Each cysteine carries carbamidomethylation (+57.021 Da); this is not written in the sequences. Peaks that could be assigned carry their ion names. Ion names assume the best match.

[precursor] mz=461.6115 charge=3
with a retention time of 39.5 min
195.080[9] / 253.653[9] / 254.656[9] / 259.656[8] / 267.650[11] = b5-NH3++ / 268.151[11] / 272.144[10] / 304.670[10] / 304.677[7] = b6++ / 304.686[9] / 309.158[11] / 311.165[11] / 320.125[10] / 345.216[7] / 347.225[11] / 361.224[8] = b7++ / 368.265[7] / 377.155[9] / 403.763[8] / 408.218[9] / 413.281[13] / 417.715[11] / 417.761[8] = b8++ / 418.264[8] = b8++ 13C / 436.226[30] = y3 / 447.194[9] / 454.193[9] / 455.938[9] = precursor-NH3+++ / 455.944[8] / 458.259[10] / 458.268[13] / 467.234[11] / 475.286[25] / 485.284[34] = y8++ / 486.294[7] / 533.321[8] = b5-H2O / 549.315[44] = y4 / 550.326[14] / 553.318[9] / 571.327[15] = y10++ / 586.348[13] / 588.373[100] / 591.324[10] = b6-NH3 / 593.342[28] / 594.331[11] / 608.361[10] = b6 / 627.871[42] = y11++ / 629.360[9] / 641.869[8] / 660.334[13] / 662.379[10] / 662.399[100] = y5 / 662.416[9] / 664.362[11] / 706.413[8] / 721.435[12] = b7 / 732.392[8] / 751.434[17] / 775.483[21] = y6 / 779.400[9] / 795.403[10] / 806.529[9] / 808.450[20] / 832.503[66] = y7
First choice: KLATHGILLFNR [almost certain, 99%]
Modifications: none
Chemical formula: C64H107N19O15
Theoretical neutral mass: 1381.8194 Da
Precursor error: -4.9 ppm
Share of listed intensity explained: 43%
Bond coverage: 8 of 11
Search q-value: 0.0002
Protein: 30S ribosomal protein S7 (NEF87_001569, A0ABY6HS41)
Location: 45-56
Measured neutral mass: 1381.813 Da
Order taken from the database: A3-T4, F10-R12

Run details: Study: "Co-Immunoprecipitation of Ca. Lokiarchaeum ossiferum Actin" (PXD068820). Sampled organism(s): Candidatus Lokiarchaeum ossiferum. Mild formaldehyde crosslinking, detergent lysis, anti-Lokiactin or IgG magnetic-bead IP; on-bead LysC/trypsin digestion, C18 StageTips; nanoLC (Aurora C18, 60 min gradient) on timsTOF HT in DDA-PASEF mode; FragPipe label-free quantification. Experimental condition: material: formaldehyde-crosslinked cell lysate; treatment: anti-Lokiactin antibody pull-down; extract: immunoprecipitation, on-bead digest. Proteolysis: trypsin. Source instrument: timsTOF HT.